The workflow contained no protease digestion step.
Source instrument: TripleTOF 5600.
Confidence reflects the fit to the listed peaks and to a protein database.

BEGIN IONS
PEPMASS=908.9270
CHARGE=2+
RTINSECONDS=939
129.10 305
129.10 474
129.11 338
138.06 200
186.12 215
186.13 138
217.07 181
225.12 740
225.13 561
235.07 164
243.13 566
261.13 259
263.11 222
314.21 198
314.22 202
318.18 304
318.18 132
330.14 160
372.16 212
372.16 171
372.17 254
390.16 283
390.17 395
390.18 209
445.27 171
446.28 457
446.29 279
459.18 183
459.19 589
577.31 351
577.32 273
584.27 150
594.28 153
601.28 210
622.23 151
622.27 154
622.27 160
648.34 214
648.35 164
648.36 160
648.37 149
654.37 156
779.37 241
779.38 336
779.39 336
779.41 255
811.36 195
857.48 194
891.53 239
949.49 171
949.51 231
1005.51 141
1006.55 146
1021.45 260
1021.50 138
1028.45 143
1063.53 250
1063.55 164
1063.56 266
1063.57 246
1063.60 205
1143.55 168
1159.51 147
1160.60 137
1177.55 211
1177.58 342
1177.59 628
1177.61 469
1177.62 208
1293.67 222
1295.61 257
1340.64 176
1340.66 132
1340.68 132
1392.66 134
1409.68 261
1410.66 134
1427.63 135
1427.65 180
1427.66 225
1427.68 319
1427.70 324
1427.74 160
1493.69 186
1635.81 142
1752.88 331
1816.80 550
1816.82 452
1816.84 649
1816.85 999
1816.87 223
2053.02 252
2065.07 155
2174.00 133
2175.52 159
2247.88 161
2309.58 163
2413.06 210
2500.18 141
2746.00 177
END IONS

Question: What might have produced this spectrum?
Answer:
- [Acetyl]-SIM[Oxidation]SYNGGAVMAMKGKN (confident)

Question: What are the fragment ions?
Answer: b2-H2O 225.12, b2 243.13, y3 318.18, b3-H2O 372.16, b3 390.17, y4 446.28, b4-H2O 459.19, y5 577.31, b5-H2O 622.27, y6 648.35, y7 779.39, y9 949.49, b10-NH3 1021.45, y11 1063.55, y12 1177.58, y13 1340.64, y14-H2O 1409.68, y14-NH3 1410.66, y14 1427.68, precursor 1816.84

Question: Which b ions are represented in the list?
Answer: b2 and b3.

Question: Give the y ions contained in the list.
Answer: y3, y4, y5, y6, y7, y9, y11, y12, y13 and y14.